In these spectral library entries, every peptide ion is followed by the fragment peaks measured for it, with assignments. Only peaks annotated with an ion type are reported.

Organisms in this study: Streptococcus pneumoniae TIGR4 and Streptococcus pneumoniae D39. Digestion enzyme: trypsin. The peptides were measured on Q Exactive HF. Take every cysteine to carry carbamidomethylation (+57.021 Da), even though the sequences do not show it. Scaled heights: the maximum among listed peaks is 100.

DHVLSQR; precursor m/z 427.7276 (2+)
```text
72.0813: 7 V immonium
84.0445: 3 Q-NH3 immonium
86.0965: 11 L/I immonium
110.0717: 36 H immonium
112.0872: 6 R-NH3 immonium
158.0929: 9 y1-NH3
175.1187: 31 y1
225.0954: 25 a2
235.0828: 20 b2-H2O
237.1333: 5 internal HV
253.0927: 100 b2
286.1517: 4 y2-NH3
303.1773: 6 y2
334.1482: 7 b3-H2O
352.1645: 17 b3
370.2133: 8 y6++
373.1810: 6 y3-NH3
390.2097: 16 y3
418.7232: 3 p-H2O++
503.2920: 33 y4
602.3596: 31 y5
```
Chance of being right: 0.99